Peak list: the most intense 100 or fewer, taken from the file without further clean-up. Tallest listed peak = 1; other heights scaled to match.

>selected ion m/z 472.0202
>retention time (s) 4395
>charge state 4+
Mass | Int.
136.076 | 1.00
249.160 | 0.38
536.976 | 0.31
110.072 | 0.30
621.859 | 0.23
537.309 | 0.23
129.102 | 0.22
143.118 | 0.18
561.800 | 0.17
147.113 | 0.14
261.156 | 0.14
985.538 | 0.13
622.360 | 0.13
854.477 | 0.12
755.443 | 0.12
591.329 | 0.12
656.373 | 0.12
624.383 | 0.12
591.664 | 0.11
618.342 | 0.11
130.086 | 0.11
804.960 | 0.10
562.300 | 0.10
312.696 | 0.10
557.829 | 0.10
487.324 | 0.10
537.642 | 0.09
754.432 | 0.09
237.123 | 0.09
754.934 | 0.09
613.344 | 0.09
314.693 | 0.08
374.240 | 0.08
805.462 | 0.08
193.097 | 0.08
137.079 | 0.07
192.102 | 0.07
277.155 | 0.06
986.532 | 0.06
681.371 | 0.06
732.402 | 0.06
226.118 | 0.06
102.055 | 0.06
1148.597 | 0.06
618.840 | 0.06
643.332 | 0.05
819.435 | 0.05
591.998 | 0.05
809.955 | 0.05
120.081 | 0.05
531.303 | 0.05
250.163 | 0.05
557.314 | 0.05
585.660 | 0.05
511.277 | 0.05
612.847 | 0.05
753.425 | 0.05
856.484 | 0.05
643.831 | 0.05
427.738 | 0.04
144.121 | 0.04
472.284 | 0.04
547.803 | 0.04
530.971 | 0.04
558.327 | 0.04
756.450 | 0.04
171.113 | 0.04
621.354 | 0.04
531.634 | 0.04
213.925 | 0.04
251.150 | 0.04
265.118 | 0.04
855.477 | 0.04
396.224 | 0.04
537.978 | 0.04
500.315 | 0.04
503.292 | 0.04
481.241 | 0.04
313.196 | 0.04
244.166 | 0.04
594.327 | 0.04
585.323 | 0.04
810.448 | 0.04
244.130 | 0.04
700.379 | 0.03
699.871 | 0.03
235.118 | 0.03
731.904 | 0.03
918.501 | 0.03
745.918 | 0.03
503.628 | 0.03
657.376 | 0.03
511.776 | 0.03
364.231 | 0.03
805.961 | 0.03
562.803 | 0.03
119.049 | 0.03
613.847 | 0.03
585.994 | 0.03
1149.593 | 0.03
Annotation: Imm-E = 102.055 | Imm-H = 110.072 | y1-H2O = 129.102 | y1-NH3 = 130.086 | Imm-Y = 136.076 | Imm-Y 13C = 137.079 | internal GL-CO = 143.118 | internal GL-CO 13C = 144.121 | y1 = 147.113 | internal GL = 171.113 | internal YT-CO = 237.123 | y2-NH3 = 244.130 | y4++ = 244.166 | a2 = 249.160 | a2 13C = 250.163 | internal HL = 251.150 | y2 = 261.156 | internal YT = 265.118 | b2 = 277.155 | y5++ = 312.696 | y5++ 13C = 313.196 | y3 = 374.240 | y7++ = 427.738 | internal TEHL = 481.241 | y4 = 487.324 | y13+++ = 503.292 | y13+++ 13C = 503.628 | y14+++ = 536.976 | y14+++ 13C = 537.309 | y14+++ 13C2 = 537.642 | y14+++ 13C3 = 537.978 | y10++ = 591.329 | y5 = 624.383 | b12++ = 699.871 | b12++ 13C = 700.379 | y13-NH3++ = 745.918 | y6 = 753.425 | y13++ = 754.432 | y13++ 13C = 754.934 | y14++ = 804.960 | y14++ 13C = 805.462 | y14++ 13C2 = 805.961 | y7 = 854.477 | y7 13C = 855.477
Proposed sequence: LYTGLREVVTEHLINK (confidence 99%)
Mods: none; Precursor error: +2.5 ppm; Intensity explained: 60%; Bonds covered: 10 of 15; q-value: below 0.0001; Observed mass: 1884.052 Da; Stretches of unproven order: L1-Y2, G4-R6, E7-V9

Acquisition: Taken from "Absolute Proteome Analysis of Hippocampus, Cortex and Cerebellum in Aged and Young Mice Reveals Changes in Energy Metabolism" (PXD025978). Biological source: Mus musculus. Sample conditions: strain: C57BL/10J; extract: SDS lysate, MED FASP LysC and trypsin digest. The protease used was trypsin. The spectra come from Q Exactive HF, and fragmentation was by HCD.